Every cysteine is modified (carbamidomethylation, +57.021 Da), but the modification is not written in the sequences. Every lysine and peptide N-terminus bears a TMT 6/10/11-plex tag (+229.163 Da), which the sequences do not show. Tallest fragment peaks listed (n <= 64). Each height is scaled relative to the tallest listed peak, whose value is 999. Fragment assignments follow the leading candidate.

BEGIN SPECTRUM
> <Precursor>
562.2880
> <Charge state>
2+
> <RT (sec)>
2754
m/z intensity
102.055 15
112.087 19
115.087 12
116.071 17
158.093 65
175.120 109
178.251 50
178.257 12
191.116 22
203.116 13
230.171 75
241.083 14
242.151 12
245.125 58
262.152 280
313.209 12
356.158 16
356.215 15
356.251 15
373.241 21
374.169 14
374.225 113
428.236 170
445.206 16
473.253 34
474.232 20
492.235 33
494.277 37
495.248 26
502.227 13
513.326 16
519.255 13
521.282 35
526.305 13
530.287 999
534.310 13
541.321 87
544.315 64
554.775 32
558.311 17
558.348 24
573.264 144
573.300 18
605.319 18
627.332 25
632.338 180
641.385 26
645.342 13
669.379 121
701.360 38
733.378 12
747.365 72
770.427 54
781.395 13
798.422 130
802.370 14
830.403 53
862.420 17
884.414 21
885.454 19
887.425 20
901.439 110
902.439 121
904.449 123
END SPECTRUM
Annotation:
y1 +R	175.12
y2 +S	262.15
y4 +QE	519.26
y5 +L	632.34
y6 +D	747.37
b2 +M(ox)D	492.24
b3 +L	605.32
b4 +Q	733.38
b5 +E	862.42
y1-NH3	158.09
y2-NH3	245.13
y3-NH3	374.17
y4-NH3	502.23
b2-CH4SO	428.24
b3-CH4SO	541.32
b4-CH4SO	669.38
b5-CH4SO	798.42
b6-CH4SO	885.45
precursor-CH4SO++	530.29
E immonium	102.06
R-NH3 immonium	112.09
cleaved tag	230.17
Peptide: M(ox)DLQESR, near certain
Intensity explained: 63% | Cleavages seen: 6 of 6 | From protein: Carboxyl-terminal protease (Dhaf_4739, B8FYY2) | Neutral mass: 1122.561 Da | Order taken from the database: none

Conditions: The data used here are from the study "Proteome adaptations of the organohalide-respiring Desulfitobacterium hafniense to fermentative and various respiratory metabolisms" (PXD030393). Sample from Desulfitobacterium hafniense DCB-2. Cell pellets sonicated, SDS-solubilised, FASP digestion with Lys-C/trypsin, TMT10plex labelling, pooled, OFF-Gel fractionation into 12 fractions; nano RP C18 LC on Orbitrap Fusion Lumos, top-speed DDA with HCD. Recorded for this sample: strain: DCB-2; material: cells; extract: OFF-Gel peptide fraction; fraction: 01. Protein digestion was performed with trypsin. The instrument was Orbitrap Fusion Lumos, and the fragmentation method was HCD.